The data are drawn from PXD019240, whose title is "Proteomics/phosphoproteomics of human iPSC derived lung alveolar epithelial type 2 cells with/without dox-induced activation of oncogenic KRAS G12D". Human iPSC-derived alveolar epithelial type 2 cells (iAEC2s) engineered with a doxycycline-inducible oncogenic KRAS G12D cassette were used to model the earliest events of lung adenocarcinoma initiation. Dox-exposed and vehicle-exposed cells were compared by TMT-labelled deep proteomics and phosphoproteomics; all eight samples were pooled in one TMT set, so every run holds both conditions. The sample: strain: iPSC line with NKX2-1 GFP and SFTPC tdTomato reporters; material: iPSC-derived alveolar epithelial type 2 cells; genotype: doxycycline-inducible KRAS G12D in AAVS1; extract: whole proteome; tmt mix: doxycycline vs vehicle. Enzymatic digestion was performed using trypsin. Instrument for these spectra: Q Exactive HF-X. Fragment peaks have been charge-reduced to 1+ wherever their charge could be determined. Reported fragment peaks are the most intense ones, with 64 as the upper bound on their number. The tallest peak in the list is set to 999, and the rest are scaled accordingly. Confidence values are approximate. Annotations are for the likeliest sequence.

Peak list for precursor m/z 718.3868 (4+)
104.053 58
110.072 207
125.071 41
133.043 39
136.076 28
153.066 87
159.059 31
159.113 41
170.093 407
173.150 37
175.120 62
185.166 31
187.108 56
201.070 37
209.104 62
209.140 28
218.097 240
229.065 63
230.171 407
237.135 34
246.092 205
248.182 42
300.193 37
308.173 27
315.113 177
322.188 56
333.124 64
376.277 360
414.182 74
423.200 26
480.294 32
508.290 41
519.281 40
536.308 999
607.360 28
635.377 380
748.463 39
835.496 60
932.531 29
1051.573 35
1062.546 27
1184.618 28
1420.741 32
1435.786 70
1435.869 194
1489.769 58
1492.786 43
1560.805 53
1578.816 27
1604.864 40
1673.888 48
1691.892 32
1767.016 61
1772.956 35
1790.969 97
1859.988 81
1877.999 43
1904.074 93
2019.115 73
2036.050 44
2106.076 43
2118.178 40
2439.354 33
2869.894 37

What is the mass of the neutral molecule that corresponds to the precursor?
Subtract 1.00728 from the m/z and multiply the result by 4: 2869.518 Da.

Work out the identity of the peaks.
{"y1": 376.277, "y2": 536.308, "y3": 635.377, "y4": 748.463, "y5": 835.496, "y7": 1051.573, "y12": 1767.016, "y13": 1904.074, "y14": 2019.115, "y15": 2118.178, "y18": 2439.354, "b2": 246.092, "b3": 333.124, "b17": 2036.050, "y2-NH3": 519.281, "b2-NH3": 229.065, "b3-H2O": 315.113, "b4-H2O": 414.182, "a2": 218.097, "SV-CO internal": 159.113, "SV internal": 187.108, "AH internal": 209.104, "HV-CO internal": 209.140, "HV internal": 237.135, "SVI internal": 300.193, "AHV internal": 308.173, "IAH internal": 322.188, "AHVD internal": 423.200, "immonium M": 104.053, "immonium H": 110.072, "immonium C(cam)": 133.043, "cleaved tag": 230.171}

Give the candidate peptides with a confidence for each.
NMSVIAHVDHGK[+229.1629]STLTDSLVC[+57.0215]K[+229.1629], probability 99%

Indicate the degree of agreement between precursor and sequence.
m/z (calc) = 718.3872; error = -0.5 ppm.